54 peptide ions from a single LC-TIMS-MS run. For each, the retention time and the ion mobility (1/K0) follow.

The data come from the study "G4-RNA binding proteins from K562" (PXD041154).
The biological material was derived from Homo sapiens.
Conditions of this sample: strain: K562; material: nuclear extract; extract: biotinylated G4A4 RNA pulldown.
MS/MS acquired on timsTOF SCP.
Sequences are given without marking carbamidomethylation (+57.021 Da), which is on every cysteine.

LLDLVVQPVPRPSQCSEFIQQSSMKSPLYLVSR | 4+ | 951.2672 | 37.0 min | 1.010
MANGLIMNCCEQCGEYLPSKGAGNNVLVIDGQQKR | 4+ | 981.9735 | 27.7 min | 1.121
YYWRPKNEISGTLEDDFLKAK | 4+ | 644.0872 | 29.5 min | 0.925
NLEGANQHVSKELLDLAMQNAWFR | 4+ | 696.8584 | 41.5 min | 0.905
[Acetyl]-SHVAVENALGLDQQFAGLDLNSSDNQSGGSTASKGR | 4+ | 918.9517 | 34.5 min | 1.049
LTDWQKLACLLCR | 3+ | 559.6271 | 39.9 min | 0.781
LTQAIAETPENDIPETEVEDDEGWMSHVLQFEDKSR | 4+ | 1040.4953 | 40.5 min | 1.018
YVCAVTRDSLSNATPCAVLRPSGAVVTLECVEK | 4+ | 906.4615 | 30.3 min | 1.113
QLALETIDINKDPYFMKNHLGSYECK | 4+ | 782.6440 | 30.1 min | 0.965
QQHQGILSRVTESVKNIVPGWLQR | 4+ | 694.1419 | 37.9 min | 0.907
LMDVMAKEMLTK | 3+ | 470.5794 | 26.6 min | 0.791
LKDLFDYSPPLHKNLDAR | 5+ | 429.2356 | 24.4 min | 0.754
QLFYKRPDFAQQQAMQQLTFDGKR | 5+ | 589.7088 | 26.4 min | 0.832
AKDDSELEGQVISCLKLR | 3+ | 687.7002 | 29.4 min | 0.960
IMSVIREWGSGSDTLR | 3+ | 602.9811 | 28.4 min | 0.818
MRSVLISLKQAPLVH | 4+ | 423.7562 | 25.2 min | 0.761
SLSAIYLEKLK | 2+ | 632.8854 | 26.2 min | 0.975
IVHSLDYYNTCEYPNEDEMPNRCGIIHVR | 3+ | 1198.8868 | 25.0 min | 1.151
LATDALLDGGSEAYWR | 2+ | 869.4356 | 34.0 min | 1.069
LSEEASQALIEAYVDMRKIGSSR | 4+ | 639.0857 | 38.6 min | 0.874
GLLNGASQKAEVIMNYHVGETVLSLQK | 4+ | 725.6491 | 34.6 min | 0.959
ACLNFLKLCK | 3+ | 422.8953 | 26.9 min | 0.761
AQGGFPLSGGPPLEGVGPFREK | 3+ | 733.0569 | 32.7 min | 0.896
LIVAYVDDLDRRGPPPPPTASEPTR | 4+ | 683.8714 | 26.0 min | 0.993
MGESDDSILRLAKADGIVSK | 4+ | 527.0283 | 29.1 min | 0.802
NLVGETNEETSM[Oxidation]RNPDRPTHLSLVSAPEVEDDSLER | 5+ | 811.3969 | 24.5 min | 1.005
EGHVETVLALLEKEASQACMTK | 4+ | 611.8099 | 40.6 min | 0.849
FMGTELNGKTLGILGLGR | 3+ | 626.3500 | 35.4 min | 0.837
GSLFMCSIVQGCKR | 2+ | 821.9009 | 26.6 min | 1.098
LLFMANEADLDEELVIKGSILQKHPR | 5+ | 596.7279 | 35.3 min | 0.835
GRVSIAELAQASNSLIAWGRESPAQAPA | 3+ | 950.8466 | 40.3 min | 0.991
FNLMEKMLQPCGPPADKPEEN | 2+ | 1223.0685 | 31.8 min | 1.256
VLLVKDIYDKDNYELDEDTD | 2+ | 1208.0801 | 30.1 min | 1.262
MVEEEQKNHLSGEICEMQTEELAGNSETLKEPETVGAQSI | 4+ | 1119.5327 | 29.8 min | 0.993
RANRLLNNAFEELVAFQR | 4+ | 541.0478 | 35.5 min | 0.826
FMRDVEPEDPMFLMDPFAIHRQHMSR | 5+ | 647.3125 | 33.2 min | 0.888
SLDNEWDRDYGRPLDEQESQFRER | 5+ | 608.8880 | 24.5 min | 0.870
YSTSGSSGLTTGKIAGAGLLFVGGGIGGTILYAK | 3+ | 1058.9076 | 41.9 min | 1.287
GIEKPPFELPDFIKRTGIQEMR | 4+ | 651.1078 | 33.5 min | 0.909
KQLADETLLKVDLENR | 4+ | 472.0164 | 24.6 min | 0.778
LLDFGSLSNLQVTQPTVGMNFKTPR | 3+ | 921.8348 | 38.4 min | 1.052
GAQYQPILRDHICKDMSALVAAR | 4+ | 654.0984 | 28.6 min | 0.958
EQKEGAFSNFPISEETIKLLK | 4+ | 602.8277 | 34.3 min | 0.891
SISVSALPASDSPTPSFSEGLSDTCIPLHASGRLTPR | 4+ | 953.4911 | 31.5 min | 1.077
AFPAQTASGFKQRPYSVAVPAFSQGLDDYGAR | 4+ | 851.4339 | 30.5 min | 1.058
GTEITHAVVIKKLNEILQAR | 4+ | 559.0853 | 30.6 min | 0.851
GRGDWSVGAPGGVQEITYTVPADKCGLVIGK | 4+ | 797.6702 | 30.2 min | 0.980
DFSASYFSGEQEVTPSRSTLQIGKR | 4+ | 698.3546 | 26.9 min | 0.919
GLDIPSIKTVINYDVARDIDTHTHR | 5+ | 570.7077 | 33.1 min | 0.857
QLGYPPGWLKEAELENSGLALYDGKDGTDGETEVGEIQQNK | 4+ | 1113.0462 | 34.8 min | 1.246
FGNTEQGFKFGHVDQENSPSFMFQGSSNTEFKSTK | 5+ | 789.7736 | 28.2 min | 1.026
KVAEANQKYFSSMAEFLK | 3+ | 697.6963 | 29.9 min | 0.922
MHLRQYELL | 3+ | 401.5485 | 25.1 min | 0.684
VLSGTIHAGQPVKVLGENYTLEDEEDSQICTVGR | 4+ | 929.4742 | 27.9 min | 1.112